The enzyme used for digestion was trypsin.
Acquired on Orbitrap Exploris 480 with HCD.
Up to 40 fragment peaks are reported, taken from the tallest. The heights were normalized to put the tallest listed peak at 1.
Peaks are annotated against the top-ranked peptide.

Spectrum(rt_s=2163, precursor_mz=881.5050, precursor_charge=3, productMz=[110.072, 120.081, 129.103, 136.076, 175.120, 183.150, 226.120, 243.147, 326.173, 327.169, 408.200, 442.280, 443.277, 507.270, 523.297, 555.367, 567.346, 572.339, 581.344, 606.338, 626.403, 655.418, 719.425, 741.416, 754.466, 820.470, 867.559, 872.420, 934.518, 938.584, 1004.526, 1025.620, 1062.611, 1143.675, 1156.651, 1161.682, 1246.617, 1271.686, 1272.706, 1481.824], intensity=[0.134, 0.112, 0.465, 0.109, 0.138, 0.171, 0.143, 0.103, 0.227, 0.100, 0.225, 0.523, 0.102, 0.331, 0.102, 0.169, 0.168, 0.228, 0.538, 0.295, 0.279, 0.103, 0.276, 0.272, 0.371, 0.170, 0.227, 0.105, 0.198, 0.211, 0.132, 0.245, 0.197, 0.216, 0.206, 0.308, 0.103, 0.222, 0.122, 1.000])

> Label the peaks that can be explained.
110.072 = immonium H, 175.120 = y1, 243.147 = NK internal, 326.173 = PLD internal, 408.200 = b5, 442.280 = y4, 507.270 = b6, 523.297 = b11-NH3²⁺, 555.367 = y5, 572.339 = b12-H2O²⁺, 581.344 = b12²⁺, 606.338 = b7, 626.403 = y6, 719.425 = b8, 741.416 = y14²⁺, 754.466 = y7, 820.470 = b9, 934.518 = b10, 938.584 = y9, 1025.620 = y10, 1062.611 = b11, 1143.675 = b12-H2O, 1156.651 = y11, 1161.682 = b12, 1271.686 = y12, 1481.824 = y14

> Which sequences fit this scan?
* AAGAHVVLTNKVPLDMSALQALPGLR: 99%

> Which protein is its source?
D-isomer specific 2-hydroxyacid dehydrogenase family protein (DVU_1412, Q72C72, Nitratidesulfovibrio vulgaris), residues 42 to 67.

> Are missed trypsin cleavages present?
1 missed: after K11.

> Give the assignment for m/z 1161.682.
Peak m/z 1161.682 -> b12: the first 12 residues (AAGAHVVLTNKV), charge 1+.

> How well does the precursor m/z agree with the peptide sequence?
Calculation gives m/z 881.4985, hence an error of +7.3 ppm.